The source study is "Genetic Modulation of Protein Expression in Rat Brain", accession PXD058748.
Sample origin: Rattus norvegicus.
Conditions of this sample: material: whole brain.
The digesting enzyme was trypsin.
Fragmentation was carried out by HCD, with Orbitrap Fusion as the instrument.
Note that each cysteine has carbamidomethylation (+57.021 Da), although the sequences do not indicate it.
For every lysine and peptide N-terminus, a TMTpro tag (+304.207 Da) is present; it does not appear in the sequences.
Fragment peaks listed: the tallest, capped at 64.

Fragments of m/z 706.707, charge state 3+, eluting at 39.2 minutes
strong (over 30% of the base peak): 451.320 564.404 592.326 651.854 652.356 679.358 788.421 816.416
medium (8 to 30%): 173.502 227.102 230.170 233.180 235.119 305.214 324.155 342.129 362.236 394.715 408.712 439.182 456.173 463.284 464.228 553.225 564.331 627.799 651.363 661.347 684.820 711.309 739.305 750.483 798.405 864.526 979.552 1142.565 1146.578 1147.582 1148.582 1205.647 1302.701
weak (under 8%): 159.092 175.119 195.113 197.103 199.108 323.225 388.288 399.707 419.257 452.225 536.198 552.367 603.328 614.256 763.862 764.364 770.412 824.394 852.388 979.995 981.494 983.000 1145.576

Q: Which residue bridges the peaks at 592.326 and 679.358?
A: The distance between the peaks is 87.032, which fits the residue mass of serine (S), 87.032.

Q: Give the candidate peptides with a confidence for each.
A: GTESHPPEDNWLK
Probability correct: 0.99

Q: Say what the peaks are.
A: y(1) (451.320), y(2) (564.404), y(3) (750.483), y(4) (864.526), y(5) (979.552), y(7) (1205.647), y(7)^2 (603.328), y(8) (1302.701), y(8)^2 (651.854), b(1) (362.236), b(2) (463.284), b(3) (592.326), b(4) (679.358), b(5) (816.416), b(5)^2 (408.712), b(9)^2 (627.799), b(10)^2 (684.820), b(4)-H2O (661.347), b(5)-H2O (798.405), b(5)-H2O^2 (399.707), a(3) (564.331), a(4) (651.363), a(5) (788.421), internal-PP (195.113), internal-PE-CO (199.108), internal-PE (227.102), internal-HP (235.119), internal-PPE (324.155), internal-PED (342.129), internal-PPED (439.182), internal-PEDN (456.173), internal-PPEDN (553.225), internal-PPEDNW (739.305), W immonium (159.092), intact tag (305.214), y(8)^2 isotope (652.356)

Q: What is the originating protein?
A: TGF-beta activated kinase 1/MAP3K7 binding protein 1 (Tab1, A0A0U1RRU5), residues 94 to 106.

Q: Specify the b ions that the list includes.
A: b1, b2, b3, b4, b5, b9 and b10.

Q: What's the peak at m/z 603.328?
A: m/z 603.328, ion y(7)^2, the last 7 residues (PEDNWLK), charge 2+.

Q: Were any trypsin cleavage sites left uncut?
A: No.